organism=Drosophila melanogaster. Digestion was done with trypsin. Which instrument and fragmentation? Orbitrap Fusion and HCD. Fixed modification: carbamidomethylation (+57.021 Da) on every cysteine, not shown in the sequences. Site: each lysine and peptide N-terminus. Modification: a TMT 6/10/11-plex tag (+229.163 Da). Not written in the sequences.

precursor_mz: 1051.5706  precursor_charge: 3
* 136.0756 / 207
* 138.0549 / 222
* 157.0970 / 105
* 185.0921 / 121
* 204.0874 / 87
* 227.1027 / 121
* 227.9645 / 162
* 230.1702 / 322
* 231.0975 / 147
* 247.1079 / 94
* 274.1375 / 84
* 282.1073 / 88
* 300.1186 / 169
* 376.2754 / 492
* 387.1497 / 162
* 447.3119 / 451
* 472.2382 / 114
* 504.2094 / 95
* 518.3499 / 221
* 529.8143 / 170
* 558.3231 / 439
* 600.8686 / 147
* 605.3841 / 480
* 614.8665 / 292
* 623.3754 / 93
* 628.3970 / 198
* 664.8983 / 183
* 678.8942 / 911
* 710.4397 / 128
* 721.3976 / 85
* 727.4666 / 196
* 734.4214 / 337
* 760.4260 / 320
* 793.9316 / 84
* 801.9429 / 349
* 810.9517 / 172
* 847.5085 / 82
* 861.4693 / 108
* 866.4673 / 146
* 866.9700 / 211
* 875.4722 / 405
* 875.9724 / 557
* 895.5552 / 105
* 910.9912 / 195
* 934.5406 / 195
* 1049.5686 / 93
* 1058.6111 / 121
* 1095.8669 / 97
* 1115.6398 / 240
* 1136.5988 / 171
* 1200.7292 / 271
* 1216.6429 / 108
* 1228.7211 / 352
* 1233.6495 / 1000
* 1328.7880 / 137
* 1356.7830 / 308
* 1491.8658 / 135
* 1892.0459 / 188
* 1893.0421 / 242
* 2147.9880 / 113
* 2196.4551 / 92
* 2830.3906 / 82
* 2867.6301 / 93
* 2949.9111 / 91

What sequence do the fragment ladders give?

The neutral mass calculated from the precursor m/z 1051.5706 and charge 3+ is 3151.690 Da.

y series | from C-terminus | start H2O + H+ (19.018):
y1 376.2754: +357.2576 = K(+229.16)
y2 447.3119: +71.0365 = A
y3 518.3499: +71.0380 = A
y4 605.3841: +87.0342 = S
y5 734.4214: +129.0373 = E
y6 847.5085: +113.0871 = L/I
y7 934.5406: +87.0321 = S
y8 1049.5686: +115.0280 = D
y9 1136.5988: +87.0302 = S
y10 1233.6495: +97.0507 = P
Mass difference, last y ion to MH+: 1919.05 = residues left unassigned

Here is the b series, read from the N-terminus and starting from a proton (1.007):
b? 628.3970: +627.3897 = residues left unassigned
b? 727.4666: +99.0696 = V
b? 895.5552: +168.0886 = a mass that would fit A + P
b? 1058.6111: +163.0559 = Y
b? 1115.6398: +57.0287 = G
b? 1228.7211: +113.0813 = L/I
b? 1356.7830: +128.0619 = Q

Between the cleavages of b 1356.7830 and y 1233.6495, by the precursor mass: 563.27 = residues left unassigned

These singly charged ions give only part of the sequence: {627.3897}V{168.0886}YGLQ{563.27}PSDSLESAAK. Read L as L or I.

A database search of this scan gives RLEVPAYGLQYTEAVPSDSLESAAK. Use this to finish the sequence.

[+229.1629]-RLE accounts for the 627.3897 gap (calc. 627.391).
PA accounts for the 168.0886 gap (calc. 168.090).
YTEAV accounts for the 563.27 gap (calc. 563.259).
Its calculated mass is 3151.681 Da, and the precursor gives 3151.690.

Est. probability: 99%
Interpreted peaks:
136.0756: Y immonium
157.0970: PS-CO internal
185.0921: PS internal
230.1702: tag ion
231.0975: TE internal
282.1073: PSD-H2O internal
300.1186: PSD internal
376.2754: y1
387.1497: PSDS internal
447.3119: y2
518.3499: y3
529.8143: b7++
558.3231: b8++
605.3841: y4
614.8665: b9++
628.3970: b3
678.8942: b10++
710.4397: b4-NH3
727.4666: b4
734.4214: y5
760.4260: b11++
801.9429: b12-H2O++
810.9517: b12++
847.5085: y6
866.4673: b13-H2O++
866.9700: b13-H2O++ M+1
875.4722: b13++
875.9724: b13++ M+1
895.5552: b6
910.9912: b14++
934.5406: y7
1049.5686: y8
1058.6111: b7
1115.6398: b8
1136.5988: y9
1200.7292: a9
1228.7211: b9
1233.6495: y10
1328.7880: a10
1356.7830: b10